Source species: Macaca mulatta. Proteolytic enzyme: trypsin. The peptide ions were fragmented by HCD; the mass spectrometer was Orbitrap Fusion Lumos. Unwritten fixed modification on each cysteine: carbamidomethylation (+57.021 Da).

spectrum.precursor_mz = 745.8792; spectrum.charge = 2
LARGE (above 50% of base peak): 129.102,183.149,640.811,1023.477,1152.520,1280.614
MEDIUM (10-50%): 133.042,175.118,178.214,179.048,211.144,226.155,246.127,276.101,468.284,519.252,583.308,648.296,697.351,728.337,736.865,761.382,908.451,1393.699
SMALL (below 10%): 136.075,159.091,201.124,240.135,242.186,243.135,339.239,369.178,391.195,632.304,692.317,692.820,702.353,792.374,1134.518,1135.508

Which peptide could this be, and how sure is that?
1. PIKEDFLEQSER, 0.99

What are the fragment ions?
175.118,y1
183.149,a2
211.144,b2
242.186,IK internal
243.135,LE internal
339.239,b3
391.195,y3
468.284,b4
519.252,y4
583.308,b5
632.304,y10-NH3 2+
640.811,y10 2+
648.296,y5
697.351,y11 2+
761.382,y6
908.451,y7
1023.477,y8
1134.518,y9-H2O
1152.520,y9
1280.614,y10
1393.699,y11

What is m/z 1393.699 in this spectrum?
Peak at m/z 1393.699, assigned y11: the last 11 residues (IKEDFLEQSER), charge 1+.

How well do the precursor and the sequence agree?
+1.7 ppm, based on a calculated m/z of 745.8779.

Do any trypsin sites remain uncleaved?
Cleavage was missed after K3, for a total of 1.